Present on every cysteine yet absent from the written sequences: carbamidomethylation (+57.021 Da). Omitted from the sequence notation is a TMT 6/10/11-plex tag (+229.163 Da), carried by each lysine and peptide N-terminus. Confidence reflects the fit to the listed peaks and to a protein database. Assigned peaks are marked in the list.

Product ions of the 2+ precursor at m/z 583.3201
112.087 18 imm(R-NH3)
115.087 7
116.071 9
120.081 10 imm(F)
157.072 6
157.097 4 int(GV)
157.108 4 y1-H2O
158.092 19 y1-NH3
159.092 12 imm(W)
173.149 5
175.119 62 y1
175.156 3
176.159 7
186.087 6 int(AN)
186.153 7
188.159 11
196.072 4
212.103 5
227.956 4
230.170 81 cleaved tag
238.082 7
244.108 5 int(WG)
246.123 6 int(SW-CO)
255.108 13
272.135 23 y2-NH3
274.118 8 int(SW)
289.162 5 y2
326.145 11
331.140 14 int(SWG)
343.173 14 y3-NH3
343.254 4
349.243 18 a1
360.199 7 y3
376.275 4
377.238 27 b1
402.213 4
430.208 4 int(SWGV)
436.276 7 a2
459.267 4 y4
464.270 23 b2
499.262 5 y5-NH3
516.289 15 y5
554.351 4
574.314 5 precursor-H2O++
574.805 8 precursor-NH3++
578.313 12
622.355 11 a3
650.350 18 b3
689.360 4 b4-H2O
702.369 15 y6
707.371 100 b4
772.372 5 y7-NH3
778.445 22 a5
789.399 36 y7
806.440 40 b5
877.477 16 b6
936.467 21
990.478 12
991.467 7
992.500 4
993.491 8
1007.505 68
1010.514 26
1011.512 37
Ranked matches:
#1 FSWGVANR: high
Formula: C51[13C]4H81N14[15N]O13; Precursor error: +1.2 ppm; Backbone bonds with an ion: 7 of 7; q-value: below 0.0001; Residues the ladder does not order: none

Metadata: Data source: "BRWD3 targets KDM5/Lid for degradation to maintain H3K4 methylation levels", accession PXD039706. Material from Drosophila melanogaster was analysed. Conditions of this sample: material: embryos; time: 18-24 h after egg laying; extract: anti-HA immunoprecipitation; mixed conditions: BRWD3-HA IP and Oregon-R control IP, 3 replicates each. Proteins were proteolysed with trypsin. Run on Orbitrap Fusion, fragmented with HCD.